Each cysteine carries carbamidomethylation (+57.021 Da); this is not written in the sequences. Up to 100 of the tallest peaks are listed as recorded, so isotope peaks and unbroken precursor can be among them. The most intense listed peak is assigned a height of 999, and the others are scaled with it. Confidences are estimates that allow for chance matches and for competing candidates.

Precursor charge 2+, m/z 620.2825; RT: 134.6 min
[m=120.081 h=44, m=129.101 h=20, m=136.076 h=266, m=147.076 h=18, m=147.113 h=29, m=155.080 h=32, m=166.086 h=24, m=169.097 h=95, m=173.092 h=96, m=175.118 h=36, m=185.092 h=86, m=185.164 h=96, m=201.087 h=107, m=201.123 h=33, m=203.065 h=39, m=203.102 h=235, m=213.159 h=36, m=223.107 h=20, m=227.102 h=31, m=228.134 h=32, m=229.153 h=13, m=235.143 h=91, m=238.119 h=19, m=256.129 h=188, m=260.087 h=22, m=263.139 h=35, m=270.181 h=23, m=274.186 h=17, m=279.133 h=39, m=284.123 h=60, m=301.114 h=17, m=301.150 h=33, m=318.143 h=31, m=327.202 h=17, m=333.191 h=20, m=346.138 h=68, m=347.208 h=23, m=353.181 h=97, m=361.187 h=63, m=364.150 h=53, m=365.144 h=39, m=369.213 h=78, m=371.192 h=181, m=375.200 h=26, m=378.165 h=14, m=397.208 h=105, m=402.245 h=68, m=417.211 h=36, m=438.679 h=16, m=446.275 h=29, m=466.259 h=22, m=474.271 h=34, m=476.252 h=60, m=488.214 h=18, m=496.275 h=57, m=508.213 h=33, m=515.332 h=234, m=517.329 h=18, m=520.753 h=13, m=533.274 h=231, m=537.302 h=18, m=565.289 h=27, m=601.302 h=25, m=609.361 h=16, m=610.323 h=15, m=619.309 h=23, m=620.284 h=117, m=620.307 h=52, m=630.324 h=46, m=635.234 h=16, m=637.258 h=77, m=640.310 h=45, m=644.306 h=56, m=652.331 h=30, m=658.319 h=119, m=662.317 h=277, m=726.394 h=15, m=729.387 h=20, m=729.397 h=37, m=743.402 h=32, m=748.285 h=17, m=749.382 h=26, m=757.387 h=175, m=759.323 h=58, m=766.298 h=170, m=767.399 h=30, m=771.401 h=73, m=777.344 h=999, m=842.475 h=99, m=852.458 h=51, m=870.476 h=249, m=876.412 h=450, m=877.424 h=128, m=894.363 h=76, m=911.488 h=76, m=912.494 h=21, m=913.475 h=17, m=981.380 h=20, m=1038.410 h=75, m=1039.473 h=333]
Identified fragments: 147.113 (y1); 476.252 (y4); 533.274 (y5); 662.317 (y6); 777.344 (y7); 876.412 (y8); 1039.473 (y9); 201.087 (b2); 364.150 (b3); 129.101 (y1-H2O); 361.187 (y3-H2O); 644.306 (y6-H2O); 346.138 (b3-H2O); 173.092 (a2); 620.284 (p 2+); 155.080 (int GP); 235.143 (int YV-CO); 238.119 (int GPT-H2O); 256.129 (int GPT); 263.139 (int YV); 284.123 (int EGP); 378.165 (int YVD); 136.076 (immonium Y)
Best match: EAYVDEGPTMK (almost certain, 99%)
Modifications: none
Cleavages seen: 7 of 10
Organism: Schaalia odontolytica

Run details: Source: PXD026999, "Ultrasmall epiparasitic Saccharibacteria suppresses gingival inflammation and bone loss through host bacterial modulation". The sample originates from Schaalia odontolytica. Digest: trypsin. MS/MS acquired on Orbitrap Fusion.